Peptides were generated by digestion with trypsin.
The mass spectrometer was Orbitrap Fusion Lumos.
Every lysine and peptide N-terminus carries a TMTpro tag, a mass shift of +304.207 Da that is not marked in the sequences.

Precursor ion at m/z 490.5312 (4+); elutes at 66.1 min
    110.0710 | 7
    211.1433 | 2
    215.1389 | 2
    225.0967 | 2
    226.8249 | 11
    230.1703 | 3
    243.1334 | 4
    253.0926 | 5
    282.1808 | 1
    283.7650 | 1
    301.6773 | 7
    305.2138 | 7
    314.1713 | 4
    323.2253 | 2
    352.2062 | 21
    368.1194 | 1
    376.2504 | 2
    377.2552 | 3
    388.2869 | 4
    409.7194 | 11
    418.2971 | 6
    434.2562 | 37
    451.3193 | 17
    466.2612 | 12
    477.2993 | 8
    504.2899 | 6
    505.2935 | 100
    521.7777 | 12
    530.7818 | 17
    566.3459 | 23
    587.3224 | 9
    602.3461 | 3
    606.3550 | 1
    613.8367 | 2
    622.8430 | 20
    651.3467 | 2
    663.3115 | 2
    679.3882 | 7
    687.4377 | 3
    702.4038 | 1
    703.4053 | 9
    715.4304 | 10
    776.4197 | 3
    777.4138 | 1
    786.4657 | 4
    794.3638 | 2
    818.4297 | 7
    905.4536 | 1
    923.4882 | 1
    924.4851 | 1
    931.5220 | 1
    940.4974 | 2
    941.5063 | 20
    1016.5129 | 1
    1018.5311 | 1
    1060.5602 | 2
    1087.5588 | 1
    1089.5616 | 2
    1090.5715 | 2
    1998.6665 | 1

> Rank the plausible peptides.
EAPLAIELDHDK, 99%

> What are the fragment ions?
{"y1 +K": 451.3193, "y2 +D": 566.3459, "y3 +H": 703.4053, "y3²⁺": 352.2062, "y4 +D": 818.4297, "y4²⁺": 409.7194, "y5 +L": 931.5220, "y5²⁺": 466.2612, "y6 +E": 1060.5602, "y6²⁺": 530.7818, "y7²⁺ +I": 587.3224, "y8²⁺ +A": 622.8430, "y9²⁺ +L": 679.3882, "b1 +E": 434.2562, "b2 +A": 505.2935, "b3 +P": 602.3461, "b4 +L": 715.4304, "b5 +A": 786.4657, "y6-H2O²⁺": 521.7777, "y8-H2O²⁺": 613.8367, "a2": 477.2993, "a4": 687.4377, "internal PL": 211.1433, "internal IE-CO": 215.1389, "internal DH-CO": 225.0967, "internal IE": 243.1334, "internal DH": 253.0926, "internal APL": 282.1808, "internal AIE": 314.1713, "internal DHD": 368.1194, "immonium H": 110.0710, "tag ion": 305.2138}

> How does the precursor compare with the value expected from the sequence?
With a calculated m/z of 490.5315, the error comes to -0.7 ppm.